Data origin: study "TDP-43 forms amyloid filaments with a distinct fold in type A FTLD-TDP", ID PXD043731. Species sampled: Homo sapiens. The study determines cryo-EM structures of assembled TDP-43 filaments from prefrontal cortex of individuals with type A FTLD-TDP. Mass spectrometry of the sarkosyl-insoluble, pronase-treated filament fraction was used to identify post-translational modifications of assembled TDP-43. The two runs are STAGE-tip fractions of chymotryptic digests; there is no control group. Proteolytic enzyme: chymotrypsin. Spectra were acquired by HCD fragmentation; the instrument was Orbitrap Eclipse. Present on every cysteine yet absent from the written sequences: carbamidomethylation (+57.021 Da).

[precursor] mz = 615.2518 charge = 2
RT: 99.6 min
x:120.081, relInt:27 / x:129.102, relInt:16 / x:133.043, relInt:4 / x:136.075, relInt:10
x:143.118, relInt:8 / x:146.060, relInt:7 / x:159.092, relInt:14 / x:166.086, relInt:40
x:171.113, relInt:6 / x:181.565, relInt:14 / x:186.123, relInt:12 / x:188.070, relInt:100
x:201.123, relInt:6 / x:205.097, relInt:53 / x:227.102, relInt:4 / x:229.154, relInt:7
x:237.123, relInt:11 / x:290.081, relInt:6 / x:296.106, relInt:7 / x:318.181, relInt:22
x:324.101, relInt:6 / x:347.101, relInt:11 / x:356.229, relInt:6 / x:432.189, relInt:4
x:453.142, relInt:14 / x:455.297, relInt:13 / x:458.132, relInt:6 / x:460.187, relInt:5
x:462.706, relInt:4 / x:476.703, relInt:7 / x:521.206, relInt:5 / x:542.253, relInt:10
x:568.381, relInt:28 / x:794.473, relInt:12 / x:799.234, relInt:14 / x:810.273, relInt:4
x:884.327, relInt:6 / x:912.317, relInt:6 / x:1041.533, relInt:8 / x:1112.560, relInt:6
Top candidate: CYECEGLLW
Match confidence: 99%
Other candidates: none
Mods: only the fixed ones
Theoretical neutral mass: 1228.4893 Da
Mass error: -0.2 ppm
Bond coverage: 5 of 8
Neutral mass: 1228.489 Da
Residues whose order the peaks leave open: C1-Y2, C4-G6
What each peak is: 205.097 [y1]; 318.181 [y2]; 324.101 [b2]; 453.142 [b3]; 799.234 [b6]; 912.317 [b7]; 133.043 [a1]; 296.106 [a2]; 884.327 [a7]; 347.101 [internal-CEG]; 460.187 [internal-CEGL]; 136.075 [Imm-Y]; 159.092 [Imm-W]